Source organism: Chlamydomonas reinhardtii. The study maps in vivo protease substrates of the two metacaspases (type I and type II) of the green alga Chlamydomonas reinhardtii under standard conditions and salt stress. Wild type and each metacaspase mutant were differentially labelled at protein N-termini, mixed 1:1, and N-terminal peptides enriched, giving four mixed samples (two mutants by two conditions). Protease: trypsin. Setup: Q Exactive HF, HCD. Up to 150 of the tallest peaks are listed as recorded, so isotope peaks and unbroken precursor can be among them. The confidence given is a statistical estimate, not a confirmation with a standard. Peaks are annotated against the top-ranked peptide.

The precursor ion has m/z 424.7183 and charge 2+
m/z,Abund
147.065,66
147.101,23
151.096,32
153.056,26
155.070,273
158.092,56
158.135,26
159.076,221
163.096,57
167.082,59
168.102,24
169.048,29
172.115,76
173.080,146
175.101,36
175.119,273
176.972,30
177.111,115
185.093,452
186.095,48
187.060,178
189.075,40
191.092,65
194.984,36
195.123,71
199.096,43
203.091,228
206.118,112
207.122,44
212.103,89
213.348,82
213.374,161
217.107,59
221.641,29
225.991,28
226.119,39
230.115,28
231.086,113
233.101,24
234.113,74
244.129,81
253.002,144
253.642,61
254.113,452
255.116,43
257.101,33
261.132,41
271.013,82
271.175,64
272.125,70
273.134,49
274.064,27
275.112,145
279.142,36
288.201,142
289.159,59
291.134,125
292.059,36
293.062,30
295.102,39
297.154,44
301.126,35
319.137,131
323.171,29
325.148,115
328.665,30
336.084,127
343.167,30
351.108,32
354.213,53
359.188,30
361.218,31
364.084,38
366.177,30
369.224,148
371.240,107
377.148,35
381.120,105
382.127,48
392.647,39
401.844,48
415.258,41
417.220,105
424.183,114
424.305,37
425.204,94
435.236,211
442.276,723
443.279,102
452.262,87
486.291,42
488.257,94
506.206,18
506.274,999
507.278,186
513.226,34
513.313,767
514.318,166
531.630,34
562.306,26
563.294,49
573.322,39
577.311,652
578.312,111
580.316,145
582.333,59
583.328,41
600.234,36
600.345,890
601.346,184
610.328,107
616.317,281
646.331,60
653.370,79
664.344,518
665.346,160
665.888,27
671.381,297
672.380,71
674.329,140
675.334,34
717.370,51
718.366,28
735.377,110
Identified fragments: y1 +R = 175.12 | y2 +L = 288.20 | y3 +M(ox) = 435.24 | y4 +A = 506.27 | y4++ = 253.64 | y5 +A = 577.31 | y5++ = 289.16 | y6 +S = 664.34 | y7 +A = 735.38 | b2 +(ac)-AA = 185.09 | b3 +S = 272.13 | b4 +A = 343.17 | b7 +AM(ox)L = 674.33 | y1-NH3 = 158.09 | y2-NH3 = 271.18 | y3-CH4SO = 371.24 | y4-CH4SO = 442.28 | y4-CH4SO++ = 221.64 | y5-CH4SO = 513.31 | y6-CH4SO = 600.35 | y6-H2O = 646.33 | y7-CH4SO = 671.38 | y7-H2O = 717.37 | y7-H2O++ = 359.19 | b2-H2O = 167.08 | b3-H2O = 254.11 | b4-H2O = 325.15 | a3 = 244.13 | int ASA-H2O = 212.10 | int ASA = 230.12 | int SAAM(ox) = 377.15 | b2 13C = 186.10 | b3-H2O 13C = 255.12 | y4-CH4SO 13C = 443.28 | y4 13C = 507.28 | y5-CH4SO 13C = 514.32 | y5 13C = 578.31 | y6-CH4SO 13C = 601.35 | y6 13C = 665.35 | y7-CH4SO 13C = 672.38 | b7 13C = 675.33
Sequences that fit:
- (ac)-AASAAM(ox)LR (confident, 99%)
Modifications: acetylation on the N-terminus and oxidation on M6
Molecular formula: C34H61N11O12S
Calculated monoisotopic mass: 847.4222 Da
Matched intensity: 60%
From protein: Uncharacterized protein (CHLRE_12g515450v5, A8JHW4)
Measured neutral mass: 847.422 Da